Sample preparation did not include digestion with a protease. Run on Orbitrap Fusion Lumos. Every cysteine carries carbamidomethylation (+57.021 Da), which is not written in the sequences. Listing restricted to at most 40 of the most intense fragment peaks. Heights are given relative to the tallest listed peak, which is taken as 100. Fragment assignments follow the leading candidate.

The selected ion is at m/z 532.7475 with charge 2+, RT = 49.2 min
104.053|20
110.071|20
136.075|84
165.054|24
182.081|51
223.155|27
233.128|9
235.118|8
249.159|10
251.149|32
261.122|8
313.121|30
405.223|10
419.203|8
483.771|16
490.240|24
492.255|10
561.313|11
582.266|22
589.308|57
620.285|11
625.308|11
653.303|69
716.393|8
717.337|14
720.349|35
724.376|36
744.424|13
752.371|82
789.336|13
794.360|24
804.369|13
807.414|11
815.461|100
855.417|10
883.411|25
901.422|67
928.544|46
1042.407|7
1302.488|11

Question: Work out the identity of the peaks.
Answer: 182.081 (y1+ +Y), 313.121 (y2+ +M), 620.285 (y5+ +HAV), 717.337 (y6+ +P), 804.369 (y7+ +S), 901.422 (y8+ +P), 261.122 (b2+ +YP), 582.266 (b5+ +SPH), 653.303 (b6+ +A), 752.371 (b7+ +V), 883.411 (b8+ +M), 233.128 (a2+), 625.308 (a6+), 724.376 (a7+), 855.417 (a8+), 235.118 (int PH), 405.223 (int PHAV), 419.203 (int PSPH), 490.240 (int PSPHA), 589.308 (int PSPHAV), 104.053 (Imm-M), 110.071 (Imm-H), 136.075 (Imm-Y)

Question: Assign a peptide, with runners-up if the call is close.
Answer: YPSPHAVMY [99%]

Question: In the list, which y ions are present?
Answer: y1, y2, y5, y6, y7 and y8.

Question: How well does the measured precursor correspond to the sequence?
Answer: Referenced to the computed m/z of 532.7471, the error is +0.7 ppm.

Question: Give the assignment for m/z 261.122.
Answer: m/z 261.122 = b2+; the first 2 residues (YP), charge 1+.